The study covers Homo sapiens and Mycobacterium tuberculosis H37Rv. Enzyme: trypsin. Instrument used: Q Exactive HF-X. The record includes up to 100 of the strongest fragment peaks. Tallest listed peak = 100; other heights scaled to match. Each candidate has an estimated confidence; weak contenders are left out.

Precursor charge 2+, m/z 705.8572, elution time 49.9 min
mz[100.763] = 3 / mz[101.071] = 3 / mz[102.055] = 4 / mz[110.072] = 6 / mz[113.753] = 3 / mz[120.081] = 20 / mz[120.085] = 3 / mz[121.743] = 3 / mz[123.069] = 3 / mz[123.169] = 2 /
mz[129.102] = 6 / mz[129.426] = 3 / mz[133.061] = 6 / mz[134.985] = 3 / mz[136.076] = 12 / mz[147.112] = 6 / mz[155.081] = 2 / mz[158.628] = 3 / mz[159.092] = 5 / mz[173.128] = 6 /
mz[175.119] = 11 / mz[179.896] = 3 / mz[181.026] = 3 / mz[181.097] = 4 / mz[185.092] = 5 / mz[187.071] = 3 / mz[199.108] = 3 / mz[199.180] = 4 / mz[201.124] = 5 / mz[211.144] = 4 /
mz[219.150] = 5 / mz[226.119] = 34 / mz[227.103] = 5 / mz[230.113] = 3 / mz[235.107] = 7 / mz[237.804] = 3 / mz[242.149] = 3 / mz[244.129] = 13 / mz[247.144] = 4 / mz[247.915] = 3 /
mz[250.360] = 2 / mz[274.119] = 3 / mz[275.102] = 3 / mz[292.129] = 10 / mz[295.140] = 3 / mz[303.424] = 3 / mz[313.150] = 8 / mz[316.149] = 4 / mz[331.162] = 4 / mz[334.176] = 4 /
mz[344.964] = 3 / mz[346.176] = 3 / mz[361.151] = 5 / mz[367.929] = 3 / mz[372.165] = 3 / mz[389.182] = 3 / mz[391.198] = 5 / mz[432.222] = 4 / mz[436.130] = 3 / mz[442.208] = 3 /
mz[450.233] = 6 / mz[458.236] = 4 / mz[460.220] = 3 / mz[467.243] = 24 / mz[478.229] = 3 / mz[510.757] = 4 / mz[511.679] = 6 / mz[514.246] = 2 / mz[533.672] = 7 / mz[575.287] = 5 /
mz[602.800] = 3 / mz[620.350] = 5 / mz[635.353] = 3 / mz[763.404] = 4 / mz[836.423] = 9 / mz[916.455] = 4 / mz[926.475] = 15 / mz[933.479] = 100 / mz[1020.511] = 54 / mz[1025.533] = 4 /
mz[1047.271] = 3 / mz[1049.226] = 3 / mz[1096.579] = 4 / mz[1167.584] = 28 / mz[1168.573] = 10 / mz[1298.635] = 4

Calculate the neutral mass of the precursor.
1409.700 Da, where the mass equals 2 times (m/z − 1.00728).

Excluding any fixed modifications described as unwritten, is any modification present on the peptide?
None.

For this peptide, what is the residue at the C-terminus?
The residue is arginine (R).

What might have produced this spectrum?
GSVFSPESGFLQR
Match confidence: 0.99
Competing matches: none

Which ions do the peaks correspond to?
101.071 -> immonium Q, 102.055 -> immonium E, 120.081 -> immonium F, 175.119 -> y1+, 185.092 -> int. SP, 199.108 -> int. PE-CO, 219.150 -> int. VF-CO, 226.119 -> b3-H2O+, 227.103 -> int. PE, 235.107 -> int. FS, 242.149 -> int. LQ, 244.129 -> b3+, 247.144 -> int. VF, 274.119 -> int. SGF-H2O, 292.129 -> int. SGF, 334.176 -> int. SVF, 391.198 -> b4+, 450.233 -> a5+, 458.236 -> y8-H2O++, 460.220 -> b5-H2O+, 467.243 -> y8++, 478.229 -> b5+, 510.757 -> y9++, 575.287 -> b6+, 620.350 -> y5+, 836.423 -> y7+, 916.455 -> y8-NH3+, 933.479 -> y8+, 1020.511 -> y9+, 1167.584 -> y10+
Probably co-isolated: ISDAVYQAELFR [z=2] - 201.124 -> b2+, 316.149 -> b3+, 635.353 -> y5+, 926.475 -> y7+, 1096.579 -> y9+, 1298.635 -> y11+